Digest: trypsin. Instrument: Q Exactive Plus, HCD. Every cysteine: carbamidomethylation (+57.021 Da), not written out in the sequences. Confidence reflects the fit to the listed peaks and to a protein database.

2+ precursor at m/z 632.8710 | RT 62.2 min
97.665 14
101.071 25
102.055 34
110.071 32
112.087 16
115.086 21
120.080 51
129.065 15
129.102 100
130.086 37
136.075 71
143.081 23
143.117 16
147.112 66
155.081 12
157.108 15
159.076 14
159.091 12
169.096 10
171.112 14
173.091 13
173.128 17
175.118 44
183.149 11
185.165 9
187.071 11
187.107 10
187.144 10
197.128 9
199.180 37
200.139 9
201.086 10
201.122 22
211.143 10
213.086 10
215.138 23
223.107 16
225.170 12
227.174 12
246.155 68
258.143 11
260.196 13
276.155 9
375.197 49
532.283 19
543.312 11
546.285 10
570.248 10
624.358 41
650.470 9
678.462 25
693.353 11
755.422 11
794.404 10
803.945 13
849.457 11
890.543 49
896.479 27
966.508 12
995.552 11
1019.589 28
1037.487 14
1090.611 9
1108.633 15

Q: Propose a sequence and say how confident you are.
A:
#1 RIVPIVPDEAR (high)

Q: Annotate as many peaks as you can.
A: 102.055 = imm(E) | 112.087 = imm(R-NH3) | 157.108 = y(1)-H2O | 175.118 = y(1) | 246.155 = y(2) | 375.197 = y(3) | 570.248 = y(5)-NH3 | 624.358 = prec-NH3^2 | 650.470 = a(6) | 678.462 = b(6) | 890.543 = b(8) | 896.479 = y(8) | 995.552 = y(9) | 1019.589 = b(9) | 1108.633 = y(10)

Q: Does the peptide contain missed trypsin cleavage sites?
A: 1 missed: after R1.

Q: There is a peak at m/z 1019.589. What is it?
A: Assignment for m/z 1019.589: b(9), i.e. the first 9 residues (RIVPIVPDE), charge 1+.

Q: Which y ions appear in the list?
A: y1, y2, y3, y8, y9 and y10.

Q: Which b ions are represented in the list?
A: b6, b8 and b9.